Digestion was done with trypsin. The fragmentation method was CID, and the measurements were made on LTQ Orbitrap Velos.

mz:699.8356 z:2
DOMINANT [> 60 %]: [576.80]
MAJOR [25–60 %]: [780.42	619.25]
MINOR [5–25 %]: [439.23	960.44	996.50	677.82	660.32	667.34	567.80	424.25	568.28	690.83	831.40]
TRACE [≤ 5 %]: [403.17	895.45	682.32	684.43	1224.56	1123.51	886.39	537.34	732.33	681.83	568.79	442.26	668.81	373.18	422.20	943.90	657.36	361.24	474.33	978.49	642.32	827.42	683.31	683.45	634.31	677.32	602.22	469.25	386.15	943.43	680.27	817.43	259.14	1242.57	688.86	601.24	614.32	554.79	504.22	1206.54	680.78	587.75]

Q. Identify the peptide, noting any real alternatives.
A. MN(+0.98)RTDIVEYTR
Probability correct: 99%

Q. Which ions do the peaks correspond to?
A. 259.14 -> y2-NH3, 373.18 -> int(N(+0.98)RT), 386.15 -> b3-NH3, 403.17 -> b3, 422.20 -> y3-NH3, 439.23 -> y3, 504.22 -> b4, 567.80 -> y9-H2O^2, 576.80 -> y9^2, 601.24 -> b5-H2O, 602.22 -> b5-NH3, 619.25 -> b5, 634.31 -> y10^2, 667.34 -> y5, 690.83 -> precursor-H2O^2, 732.33 -> b6, 780.42 -> y6, 831.40 -> b7, 895.45 -> y7, 960.44 -> b8, 978.49 -> y8-H2O, 996.50 -> y8, 1123.51 -> b9, 1206.54 -> b10-H2O, 1224.56 -> b10